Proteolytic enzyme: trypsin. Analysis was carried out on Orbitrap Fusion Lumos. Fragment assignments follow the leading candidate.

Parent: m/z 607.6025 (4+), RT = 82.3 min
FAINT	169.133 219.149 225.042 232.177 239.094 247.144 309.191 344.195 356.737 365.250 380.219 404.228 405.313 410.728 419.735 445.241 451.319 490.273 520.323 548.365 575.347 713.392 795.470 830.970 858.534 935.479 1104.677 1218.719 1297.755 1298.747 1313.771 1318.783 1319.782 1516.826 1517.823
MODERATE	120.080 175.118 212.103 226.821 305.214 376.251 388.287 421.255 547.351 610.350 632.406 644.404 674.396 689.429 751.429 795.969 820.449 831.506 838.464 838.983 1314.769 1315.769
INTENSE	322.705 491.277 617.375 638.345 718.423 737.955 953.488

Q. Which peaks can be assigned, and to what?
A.
- y1, 175.118
- y3, 421.255
- y4, 520.323
- y5, 617.375
- y5++, 309.191
- y6, 718.423
- y7, 831.506
- y8++, 632.406
- y9++, 689.429
- y10++, 737.955
- y11++, 795.470
- y12++, 838.983
- b1, 376.251
- b2, 491.277
- b3, 638.345
- b4, 751.429
- b5, 838.464
- b6, 953.488
- y3-NH3, 404.228
- b5-H2O, 820.449
- b6-H2O, 935.479
- a3, 610.350
- PN internal, 212.103
- VF-CO internal, 219.149
- VF internal, 247.144
- PVF internal, 344.195
- TPVF internal, 445.241
- NK(+304.21) internal, 547.351
- PNK(+304.21) internal, 644.404
- PNK(+304.21)IT internal, 858.534
- Imm-F, 120.080
- intact tag, 305.214
- y11++ iso1, 795.969

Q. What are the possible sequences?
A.
#1 (+304.21)-ADFLSDPNK(+304.21)ITPVFVR (0.99)

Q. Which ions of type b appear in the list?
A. b1, b2, b3, b4, b5 and b6.

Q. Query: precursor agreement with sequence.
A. The error is -0.4 ppm relative to the theoretical m/z of 607.6027.